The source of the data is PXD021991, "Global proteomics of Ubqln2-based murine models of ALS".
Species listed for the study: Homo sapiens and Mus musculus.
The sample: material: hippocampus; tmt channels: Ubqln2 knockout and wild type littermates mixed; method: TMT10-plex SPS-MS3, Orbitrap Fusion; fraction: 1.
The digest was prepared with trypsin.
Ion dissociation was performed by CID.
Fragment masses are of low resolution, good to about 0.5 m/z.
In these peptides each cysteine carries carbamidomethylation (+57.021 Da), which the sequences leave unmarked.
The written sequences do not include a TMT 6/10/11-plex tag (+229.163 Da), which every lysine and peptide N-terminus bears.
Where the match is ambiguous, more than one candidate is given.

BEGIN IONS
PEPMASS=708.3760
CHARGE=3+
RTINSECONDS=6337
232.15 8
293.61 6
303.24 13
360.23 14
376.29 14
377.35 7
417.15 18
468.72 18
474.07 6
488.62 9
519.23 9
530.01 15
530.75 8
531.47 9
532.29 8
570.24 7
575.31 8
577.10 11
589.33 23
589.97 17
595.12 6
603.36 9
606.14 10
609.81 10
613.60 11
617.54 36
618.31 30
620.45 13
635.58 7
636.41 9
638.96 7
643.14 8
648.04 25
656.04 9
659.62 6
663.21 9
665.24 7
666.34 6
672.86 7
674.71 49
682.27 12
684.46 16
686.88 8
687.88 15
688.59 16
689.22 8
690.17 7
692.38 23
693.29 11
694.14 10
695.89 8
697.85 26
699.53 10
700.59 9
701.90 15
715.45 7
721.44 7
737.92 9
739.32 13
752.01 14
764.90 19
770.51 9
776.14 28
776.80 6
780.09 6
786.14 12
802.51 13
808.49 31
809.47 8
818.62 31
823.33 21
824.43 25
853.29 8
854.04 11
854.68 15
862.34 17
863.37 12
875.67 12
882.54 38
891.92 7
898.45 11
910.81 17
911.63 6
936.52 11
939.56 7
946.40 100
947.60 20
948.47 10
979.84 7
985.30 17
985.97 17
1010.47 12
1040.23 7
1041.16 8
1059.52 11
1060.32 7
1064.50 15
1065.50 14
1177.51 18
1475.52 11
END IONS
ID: LTESYIQLGLQCAGGAGR
How sure: 0.99
Modified residues: only the fixed ones | Calculated monoisotopic mass: 2122.1044 Da | Precursor mass error: +0.8 ppm | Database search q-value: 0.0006 | Stretches of unproven order: L1-Y5, G17-R18
Peak identities: y2 (232.15); y3 (303.24); y4 (360.23); y5 (417.15); y10²⁺ (474.07); y11²⁺ (530.01); b9²⁺ (617.54); y7 (648.04); b10-H2O²⁺ (665.24); b10²⁺ (674.71); y8 (776.14); b12²⁺ (818.62); b5 (823.33); b13²⁺ (854.04); b14²⁺ (882.54); b15²⁺ (910.81); b6 (936.52); y10 or b16²⁺ (946.40); y11 (1059.52); b7 (1064.50); b8 (1177.51); b11 (1475.52)